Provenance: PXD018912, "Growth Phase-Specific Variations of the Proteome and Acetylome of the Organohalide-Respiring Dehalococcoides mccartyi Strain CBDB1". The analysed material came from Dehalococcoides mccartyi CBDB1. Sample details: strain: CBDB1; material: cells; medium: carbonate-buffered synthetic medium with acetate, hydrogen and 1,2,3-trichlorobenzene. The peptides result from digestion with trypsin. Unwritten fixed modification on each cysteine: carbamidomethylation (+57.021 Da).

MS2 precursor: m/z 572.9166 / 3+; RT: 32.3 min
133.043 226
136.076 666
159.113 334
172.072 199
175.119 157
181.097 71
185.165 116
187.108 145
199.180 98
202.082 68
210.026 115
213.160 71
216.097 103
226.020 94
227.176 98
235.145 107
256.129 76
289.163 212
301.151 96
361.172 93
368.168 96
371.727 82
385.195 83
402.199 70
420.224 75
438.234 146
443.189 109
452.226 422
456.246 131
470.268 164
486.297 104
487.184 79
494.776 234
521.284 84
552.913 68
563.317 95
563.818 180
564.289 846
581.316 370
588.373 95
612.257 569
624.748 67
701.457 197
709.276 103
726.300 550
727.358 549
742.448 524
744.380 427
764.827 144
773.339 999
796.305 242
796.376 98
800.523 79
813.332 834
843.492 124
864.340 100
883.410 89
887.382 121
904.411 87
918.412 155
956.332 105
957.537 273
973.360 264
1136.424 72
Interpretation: (+43.01)-QGRPVYCSNCYNR - 0.80
Neutral mass: 1715.728 Da
Annotated peaks:
ion	m/z
imm(C(cam))	133.043
imm(Y)	136.076
b1	172.072
y1	175.119
internal SN	202.082
y2	289.163
b3-NH3	368.168
b3	385.195
y3	452.226
y7++	487.184
b5-NH3	564.289
b5	581.316
y4	612.257
b10-NH3++	624.748
y5-NH3	709.276
y5	726.300
b6-NH3	727.358
b6	744.380
y12-NH3++	764.827
y12++	773.339
y6-NH3	796.305
y6	813.332
b7-NH3	887.382
b7	904.411
y7-NH3	956.332
y7	973.360
y8	1136.424